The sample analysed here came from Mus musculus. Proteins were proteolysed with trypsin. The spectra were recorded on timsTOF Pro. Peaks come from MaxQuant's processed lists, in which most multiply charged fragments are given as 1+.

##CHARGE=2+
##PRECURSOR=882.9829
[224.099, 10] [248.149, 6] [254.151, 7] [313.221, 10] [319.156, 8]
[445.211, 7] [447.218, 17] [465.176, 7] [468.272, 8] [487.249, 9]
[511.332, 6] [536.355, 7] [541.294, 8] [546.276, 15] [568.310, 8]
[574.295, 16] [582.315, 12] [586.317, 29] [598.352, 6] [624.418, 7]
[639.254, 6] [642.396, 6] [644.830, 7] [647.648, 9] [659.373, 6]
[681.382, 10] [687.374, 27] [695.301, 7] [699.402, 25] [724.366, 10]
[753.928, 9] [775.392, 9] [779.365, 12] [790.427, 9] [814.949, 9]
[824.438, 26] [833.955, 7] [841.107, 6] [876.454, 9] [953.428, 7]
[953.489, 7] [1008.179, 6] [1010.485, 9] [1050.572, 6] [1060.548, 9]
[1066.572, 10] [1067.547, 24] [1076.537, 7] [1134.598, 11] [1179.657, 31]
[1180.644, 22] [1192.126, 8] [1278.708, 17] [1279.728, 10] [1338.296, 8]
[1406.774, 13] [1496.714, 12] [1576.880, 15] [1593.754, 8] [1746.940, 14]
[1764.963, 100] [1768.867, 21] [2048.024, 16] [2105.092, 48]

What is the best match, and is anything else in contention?
* TSAVQVLIEHIGNLDR (firm)

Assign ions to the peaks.
487.249: b5; 568.310: b6-H2O; 574.295: y5; 586.317: b6; 681.382: b7-H2O; 687.374: y6; 699.402: b7; 824.438: y7; 953.489: y8; 1066.572: y9; 1179.657: y10; 1278.708: y11; 1406.774: y12; 1576.880: y14; 1764.963: precursor

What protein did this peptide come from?
Clathrin heavy chain 1 (Cltc, Q68FD5), residues 1079 to 1094; it is shared, with other genes numbering 1.